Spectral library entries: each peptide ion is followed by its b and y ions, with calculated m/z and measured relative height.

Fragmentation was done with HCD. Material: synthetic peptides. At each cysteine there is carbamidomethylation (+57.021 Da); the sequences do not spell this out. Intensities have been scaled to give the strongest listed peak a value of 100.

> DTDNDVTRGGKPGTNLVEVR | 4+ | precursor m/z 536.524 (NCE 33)
175.12 | 8 (y1) / 217.08 | 17 (b2) / 251.65 | 1 (y4++) / 274.19 | 27 (y2) / 332.11 | 1 (b3) / 403.23 | 13 (y3) / 461.60 | 2 (y13+++) / 492.78 | 18 (y9++)
495.28 | 7 (y14+++) / 502.30 | 20 (y4) / 528.31 | 12 (y15+++) / 566.65 | 13 (y16+++) / 604.66 | 37 (y17+++) / 613.85 | 2 (y12++) / 615.38 | 7 (y5) / 643.00 | 100 (y18+++)
676.69 | 6 (y19+++) / 729.43 | 6 (y6) / 742.42 | 3 (y14++) / 791.95 | 2 (y15++) / 830.47 | 2 (y7) / 849.47 | 3 (y16++) / 887.49 | 5 (y8) / 984.55 | 7 (y9)

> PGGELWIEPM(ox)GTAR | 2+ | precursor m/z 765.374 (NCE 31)
155.08 | 27 (b2) / 175.12 | 27 (y1) / 212.10 | 31 (b3) / 341.15 | 100 (b4) / 454.23 | 59 (b5) / 640.31 | 45 (b6) / 648.31 | 68 (y6) / 753.39 | 23 (b7)
777.36 | 58 (y7) / 890.44 | 94 (y8) / 1076.52 | 62 (y9) / 1189.60 | 23 (y10) / 1284.59 | 13 (b12)

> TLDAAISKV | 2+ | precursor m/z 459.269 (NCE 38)
118.09 | 6 (y1) / 215.14 | 57 (b2) / 246.18 | 74 (y2) / 330.17 | 34 (b3) / 333.21 | 100 (y3) / 401.20 | 6 (b4) / 446.30 | 24 (y4) / 472.24 | 3 (b5)
517.33 | 18 (y5) / 588.37 | 18 (y6) / 703.40 | 39 (y7) / 816.48 | 2 (y8)

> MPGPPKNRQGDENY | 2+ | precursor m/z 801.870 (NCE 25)
182.08 | 4 (y1) / 229.10 | 6 (b2) / 286.12 | 6 (b3) / 589.79 | 20 (b11++) / 654.31 | 10 (b12++) / 659.31 | 43 (y11++) / 687.82 | 100 (y12++) / 711.33 | 17 (b13++)
736.35 | 67 (y13++) / 995.42 | 6 (y8) / 1220.57 | 12 (y10) / 1317.62 | 7 (y11) / 1374.64 | 11 (y12)

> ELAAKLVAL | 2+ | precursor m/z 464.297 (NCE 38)
132.10 | 100 (y1) / 203.14 | 47 (y2) / 243.13 | 18 (b2) / 314.17 | 9 (b3) / 385.21 | 4 (b4) / 513.30 | 2 (b5) / 543.39 | 9 (y5) / 614.42 | 8 (y6)
626.39 | 8 (b6) / 685.46 | 7 (y7) / 725.46 | 3 (b7)

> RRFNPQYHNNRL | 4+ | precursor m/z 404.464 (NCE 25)
132.10 | 2 (y1) / 287.66 | 4 (b4++) / 288.20 | 2 (y2) / 327.18 | 11 (y5++) / 347.85 | 7 (y8+++) / 367.19 | 18 (b8+++) / 400.22 | 100 (b6++) / 402.25 | 18 (y3)
481.75 | 62 (b7++) / 516.29 | 73 (y4) / 521.26 | 13 (y8++) / 550.28 | 14 (b8++) / 653.35 | 9 (y5) / 816.41 | 3 (y6)